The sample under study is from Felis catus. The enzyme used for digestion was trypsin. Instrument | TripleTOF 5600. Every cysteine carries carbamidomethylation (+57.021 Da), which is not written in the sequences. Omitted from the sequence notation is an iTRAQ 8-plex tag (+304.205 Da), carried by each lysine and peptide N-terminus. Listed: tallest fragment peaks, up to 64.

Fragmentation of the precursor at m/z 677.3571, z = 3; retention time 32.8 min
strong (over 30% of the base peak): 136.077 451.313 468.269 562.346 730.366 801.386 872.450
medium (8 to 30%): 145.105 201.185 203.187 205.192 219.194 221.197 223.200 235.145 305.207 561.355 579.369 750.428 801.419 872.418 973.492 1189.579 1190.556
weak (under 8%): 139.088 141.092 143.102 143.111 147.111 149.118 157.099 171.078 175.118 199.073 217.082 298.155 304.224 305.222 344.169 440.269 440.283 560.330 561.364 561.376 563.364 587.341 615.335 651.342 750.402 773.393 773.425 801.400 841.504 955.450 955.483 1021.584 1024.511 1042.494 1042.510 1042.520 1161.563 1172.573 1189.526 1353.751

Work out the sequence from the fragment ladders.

Precursor (3+) at m/z 677.3571: neutral mass 2029.049 Da.

y ladder from the C-terminus, baseline water + proton = 19.018:
y1 451.313: +432.295 = K(+304.21)
y2 579.369: +128.056 = Q
y4 841.504: +262.135 = a gap that fits V + Y (order open)
Subtracting the last y ion from MH+: 1188.55 = a gap, left open

The b ladder begins at 1.007 (a proton) and is read from the N-terminus:
b1 468.269: +467.262 = Y with the terminal +304.21
b2 615.335: +147.066 = F
b3 730.366: +115.031 = D
b4 801.400: +71.034 = A
b5 872.450: +71.050 = A
b6 973.492: +101.042 = T
b8 1189.579: +216.087 = a gap that fits D + T, or E + S (order open)

What the steps support is YFDAAT<gap 216.087><gap 262.135>QK; they leave the rest open.

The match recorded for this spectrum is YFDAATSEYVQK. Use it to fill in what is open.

Gap 216.087 -> SE (216.075)
Gap 262.135 -> YV (262.132)
Total: 2029.062 Da calculated, 2029.049 Da from the precursor.

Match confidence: 99%
Fragment matches: {"451.313": "y_1", "579.369": "y_2", "841.504": "y_4", "468.269": "b_1", "615.335": "b_2", "730.366": "b_3", "801.400": "b_4", "872.450": "b_5", "973.492": "b_6", "1189.579": "b_8", "561.364": "y_2-H2O", "562.346": "y_2-NH3", "773.393": "y_11-NH3^2+", "955.483": "b_6-H2O", "1042.510": "b_7-H2O", "440.283": "a_1", "587.341": "a_2", "1161.563": "a_8", "217.082": "int(SE)", "136.077": "Imm-Y"}